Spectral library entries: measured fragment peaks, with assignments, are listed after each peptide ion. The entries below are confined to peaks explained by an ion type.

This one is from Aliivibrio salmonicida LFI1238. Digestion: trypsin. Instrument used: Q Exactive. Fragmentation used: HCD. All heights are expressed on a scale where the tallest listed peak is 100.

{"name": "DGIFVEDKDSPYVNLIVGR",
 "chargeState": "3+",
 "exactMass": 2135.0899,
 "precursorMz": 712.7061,
 "mz": [158.092, 173.056, 175.119, 199.181, 200.139, 201.124, 215.114, 219.149, 227.175, 228.134, 229.119, 232.141, 233.129, 244.129, 247.144, 258.145, 261.123, 286.140, 331.209, 341.219, 433.208, 444.293, 557.377, 654.393, 671.420, 770.487, 802.916, 852.451, 852.953, 925.988, 933.554, 1030.606, 1088.490, 1106.499, 1117.635, 1232.663],
 "intensity": [12, 12, 32, 19, 54, 28, 11, 41, 20, 32, 12, 35, 21, 21, 21, 39, 19, 91, 58, 15, 29, 90, 40, 11, 100, 47, 11, 10, 15, 17, 20, 53, 14, 18, 34, 33],
 "ion": ["y1-NH3", "b2", "y1", "int LI-CO", "int NL-CO", "int VE-CO", "y2-NH3", "int FV-CO", "int LI", "int NL", "int VE", "y2", "int PY-CO", "int DK", "int FV", "a3", "int PY", "b3", "y3", "int NLI", "b4", "y4", "y5", "y6-NH3", "y6", "y7", "y14++", "y15++", "y15++ isotope", "y16++", "y8", "y9", "b10-H2O", "b10", "y10", "y11"]}
Confidence: confident

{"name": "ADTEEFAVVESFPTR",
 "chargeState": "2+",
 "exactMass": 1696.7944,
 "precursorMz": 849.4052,
 "mz": [120.081, 143.118, 171.113, 175.119, 187.071, 199.071, 199.108, 203.103, 213.087, 217.082, 219.113, 231.098, 241.082, 245.129, 249.124, 259.093, 270.109, 277.118, 288.119, 328.114, 330.146, 342.130, 346.123, 348.156, 356.193, 360.140, 373.219, 388.150, 399.151, 406.160, 417.161, 475.166, 520.288, 528.193, 546.204, 607.321, 675.263, 693.272, 736.363, 746.299, 764.310, 835.431, 845.365, 863.376, 934.499, 1005.537, 1152.606, 1281.649],
 "intensity": [21, 5, 10, 23, 17, 11, 6, 10, 15, 9, 9, 29, 7, 7, 5, 14, 25, 7, 21, 11, 5, 21, 5, 7, 30, 23, 51, 8, 19, 6, 10, 7, 28, 15, 11, 51, 10, 8, 59, 9, 12, 100, 5, 5, 72, 80, 51, 23],
 "ion": ["F immonium", "int AV-CO", "int AV", "y1", "b2", "int DT-H2O", "int PT", "int TE-CO", "int TE-H2O", "int DT", "int FA", "int TE", "int EE-H2O", "int FP", "int EF-CO", "int EE", "b3-H2O", "int EF", "b3", "int DTE-H2O", "int EFA-H2O", "int TEE-H2O", "int DTE", "int EFA", "y3-NH3", "int TEE", "y3", "int EEF-H2O", "b4-H2O", "int EEF", "b4", "int DTEE", "y4", "b5-H2O", "b5", "y5", "b6-H2O", "b6", "y6", "b7-H2O", "b7", "y7", "b8-H2O", "b8", "y8", "y9", "y10", "y11"]}
Confidence: confident

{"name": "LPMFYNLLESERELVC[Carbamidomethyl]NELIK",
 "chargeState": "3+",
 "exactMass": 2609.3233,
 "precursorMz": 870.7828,
 "mz": [183.149, 199.181, 200.140, 201.105, 211.144, 215.139, 227.175, 228.134, 229.100, 242.186, 243.134, 244.093, 251.121, 260.197, 275.081, 278.113, 279.116, 324.173, 341.218, 342.185, 357.177, 373.281, 376.168, 391.198, 404.125, 425.181, 461.258, 489.253, 502.325, 517.208, 539.233, 745.391, 766.361, 776.398, 809.908, 810.410, 833.090, 866.450, 875.460, 879.446, 922.987, 923.497, 980.012, 1061.546, 1135.081, 1192.094, 1200.601, 1249.127, 1249.629],
 "intensity": [54, 13, 14, 75, 64, 12, 10, 10, 77, 11, 10, 13, 15, 41, 13, 15, 19, 23, 10, 17, 9, 20, 44, 12, 30, 9, 21, 14, 11, 12, 13, 14, 10, 18, 13, 20, 25, 28, 9, 10, 15, 22, 31, 60, 100, 9, 60, 11, 23],
 "ion": ["a2", "int LL-CO", "int NL-CO", "int PM-CO", "b2", "int LE-CO", "int LL", "int NL", "int PM", "y2-H2O", "int LE", "int NE", "int MF-CO", "y2", "int C[Carbamidomethyl]N", "int YN", "int MF", "b3-H2O", "int NLL", "b3", "int NEL", "y3", "int PMF", "int YNL", "int C[Carbamidomethyl]NE", "int FYN", "a4", "b4", "y4", "int C[Carbamidomethyl]NEL", "int PMFY", "y12++", "b6", "y6", "y13++", "y13++ isotope", "y20+++", "y14++", "y7", "b7", "y15++", "y15++ isotope", "y16++", "y17++", "y18++", "y19-NH3++", "y19++", "y20++", "y20++ isotope"]}
Confidence: confident

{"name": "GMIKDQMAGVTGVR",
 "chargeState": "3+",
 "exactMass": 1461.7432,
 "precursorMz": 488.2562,
 "mz": [101.071, 104.053, 129.066, 129.102, 157.097, 158.092, 159.076, 161.074, 173.128, 175.119, 189.069, 201.123, 216.632, 242.186, 244.093, 244.129, 257.161, 258.145, 274.187, 285.671, 314.184, 315.166, 331.209, 372.187, 375.133, 415.228, 432.256, 485.272, 503.228, 531.325, 545.276, 570.336, 581.305, 588.346, 659.383, 673.333, 790.424, 804.374, 932.431, 1033.511],
 "intensity": [10, 65, 5, 93, 9, 10, 6, 26, 14, 46, 18, 6, 6, 11, 10, 4, 6, 9, 6, 6, 7, 5, 32, 6, 6, 8, 94, 5, 5, 14, 5, 5, 5, 100, 40, 33, 5, 11, 7, 6],
 "ion": ["Q immonium", "M immonium", "int AG", "int GV-CO", "int GV", "y1-NH3", "int TG", "a2", "int VT-CO", "y1", "b2", "int VT", "y4++", "int IK", "int DQ", "int KD", "y2-NH3", "int GVT", "y2", "y6-H2O++", "y3-NH3", "int GVTG", "y3", "int KDQ", "int DQM", "y4-NH3", "y4", "int IKDQ", "int KDQM", "y5", "b5", "y6-H2O", "y11++", "y6", "y7", "b6", "y8", "b7", "b9", "y10"]}
Confidence: confident